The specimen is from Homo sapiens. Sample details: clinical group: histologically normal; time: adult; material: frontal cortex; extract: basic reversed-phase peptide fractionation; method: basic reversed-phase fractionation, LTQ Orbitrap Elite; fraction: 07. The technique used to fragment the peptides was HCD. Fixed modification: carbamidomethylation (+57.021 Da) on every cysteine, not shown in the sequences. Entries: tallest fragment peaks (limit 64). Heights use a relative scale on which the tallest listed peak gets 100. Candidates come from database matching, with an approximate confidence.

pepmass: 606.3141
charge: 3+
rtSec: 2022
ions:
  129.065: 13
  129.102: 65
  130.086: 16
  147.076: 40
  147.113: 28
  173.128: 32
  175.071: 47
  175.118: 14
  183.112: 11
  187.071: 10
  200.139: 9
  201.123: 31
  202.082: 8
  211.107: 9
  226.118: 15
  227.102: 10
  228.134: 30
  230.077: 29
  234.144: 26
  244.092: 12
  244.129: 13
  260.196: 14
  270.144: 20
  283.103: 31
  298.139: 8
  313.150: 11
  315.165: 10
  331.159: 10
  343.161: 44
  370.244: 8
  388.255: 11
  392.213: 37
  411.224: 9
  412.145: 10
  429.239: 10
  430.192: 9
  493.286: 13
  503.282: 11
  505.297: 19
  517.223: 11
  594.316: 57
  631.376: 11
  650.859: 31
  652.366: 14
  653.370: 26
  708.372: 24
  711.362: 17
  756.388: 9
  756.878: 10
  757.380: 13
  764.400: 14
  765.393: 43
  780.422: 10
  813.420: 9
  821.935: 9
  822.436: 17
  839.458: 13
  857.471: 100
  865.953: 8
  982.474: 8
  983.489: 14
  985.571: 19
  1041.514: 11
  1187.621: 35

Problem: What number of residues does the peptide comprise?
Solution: Length: 16 residues.

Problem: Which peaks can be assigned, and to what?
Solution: y1 +K = 147.113 | y2 +L = 260.196 | y3 +Q = 388.255 | y4 +D = 503.282 | y5 +K = 631.376 | y7 +PE = 857.471 | y7^2 = 429.239 | y8 +K = 985.571 | y8^2 = 493.286 | y10 +SD = 1187.621 | y10^2 = 594.316 | y11^2 +I = 650.859 | y12^2 +D = 708.372 | y13^2 +N = 765.393 | y14^2 +L = 821.935 | b2 +SS = 175.071 | b5 +LND = 517.223 | y1-H2O = 129.102 | y1-NH3 = 130.086 | y3-H2O = 370.244 | y7-H2O = 839.458 | y13-H2O^2 = 756.388 | y13-NH3^2 = 756.878 | y14-NH3^2 = 813.420 | b3-H2O = 270.144 | a2 = 147.076 | internal-SL-CO = 173.128 | internal-SL-H2O = 183.112 | internal-LN-CO = 200.139 | internal-SL = 201.123 | internal-ND-CO = 202.082 | internal-PE = 227.102 | internal-LN = 228.134 | internal-ND = 230.077 | internal-DQ = 244.092 | internal-DK = 244.129 | internal-SDK-H2O = 313.150 | internal-SLN = 315.165 | internal-SDK = 331.159 | internal-LND = 343.161 | internal-SLND = 430.192 | internal-PEKDQL = 711.362 | y13-NH3^2 13C = 757.380 | y14^2 13C = 822.436

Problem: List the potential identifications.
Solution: SSLNDISDKPEKDQLK (confidence 99%)

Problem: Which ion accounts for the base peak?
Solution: m/z 857.471: y7, the last 7 residues (PEKDQLK), charge 1+.

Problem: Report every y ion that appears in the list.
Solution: y1, y2, y3, y4, y5, y7, y8, y10, y11, y12, y13 and y14.